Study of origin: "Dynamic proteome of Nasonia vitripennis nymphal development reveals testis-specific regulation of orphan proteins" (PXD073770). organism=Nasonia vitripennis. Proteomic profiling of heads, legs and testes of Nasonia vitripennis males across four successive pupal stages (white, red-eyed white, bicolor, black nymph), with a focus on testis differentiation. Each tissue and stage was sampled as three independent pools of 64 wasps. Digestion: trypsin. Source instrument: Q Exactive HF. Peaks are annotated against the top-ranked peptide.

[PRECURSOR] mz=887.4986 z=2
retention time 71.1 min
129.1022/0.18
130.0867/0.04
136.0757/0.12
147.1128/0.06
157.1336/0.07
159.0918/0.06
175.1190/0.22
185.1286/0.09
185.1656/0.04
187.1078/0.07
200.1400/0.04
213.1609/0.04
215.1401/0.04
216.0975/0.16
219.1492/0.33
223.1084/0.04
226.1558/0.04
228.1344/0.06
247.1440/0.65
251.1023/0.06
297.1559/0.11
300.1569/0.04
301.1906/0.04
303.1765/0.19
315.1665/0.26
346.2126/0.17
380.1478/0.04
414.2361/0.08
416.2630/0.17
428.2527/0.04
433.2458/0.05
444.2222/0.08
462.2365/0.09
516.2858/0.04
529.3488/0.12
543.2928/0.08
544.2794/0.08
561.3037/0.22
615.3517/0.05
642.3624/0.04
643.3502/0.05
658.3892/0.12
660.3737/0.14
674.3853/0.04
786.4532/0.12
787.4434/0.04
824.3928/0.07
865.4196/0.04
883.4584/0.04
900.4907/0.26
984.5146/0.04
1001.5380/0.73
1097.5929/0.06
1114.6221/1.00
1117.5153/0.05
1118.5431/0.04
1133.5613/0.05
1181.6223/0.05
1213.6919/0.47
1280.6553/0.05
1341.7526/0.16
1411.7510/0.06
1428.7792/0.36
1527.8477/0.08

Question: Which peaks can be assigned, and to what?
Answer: 175.1190 [y1 +R], 303.1765 [y2 +Q], 416.2630 [y3 +I], 529.3488 [y4 +L], 658.3892 [y5 +E], 786.4532 [y6 +Q], 900.4907 [y7 +N], 1001.5380 [y8 +T], 1114.6221 [y9 +I], 1213.6919 [y10 +V], 1341.7526 [y11 +Q], 1428.7792 [y12 +S], 1527.8477 [y13 +V], 247.1440 [b2 +VF], 346.2126 [b3 +V], 433.2458 [b4 +S], 561.3037 [b5 +Q], 660.3737 [b6 +V], 883.4584 [y7-NH3], 984.5146 [y8-NH3], 1097.5929 [y9-NH3], 1411.7510 [y12-NH3], 543.2928 [b5-H2O], 544.2794 [b5-NH3], 642.3624 [b6-H2O], 643.3502 [b6-NH3], 219.1492 [a2], 185.1656 [int. VI-CO], 187.1078 [int. VS], 200.1400 [int. QV-CO], 213.1609 [int. VI], 215.1401 [int. IT], 216.0975 [int. SQ], 228.1344 [int. QV], 297.1559 [int. VSQ-H2O], 315.1665 [int. VSQ], 414.2361 [int. VSQV], 428.2527 [int. SQVI], 462.2365 [int. FVSQ]

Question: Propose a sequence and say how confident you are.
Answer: VFVSQVITNQELIQR
Posterior probability: 99%

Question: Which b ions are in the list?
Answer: b2, b3, b4, b5 and b6.

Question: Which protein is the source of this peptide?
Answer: Protein transport protein Sec31A (A0A7M7PZU5), residues 419 to 433 (other genes whose proteins hold it: 4).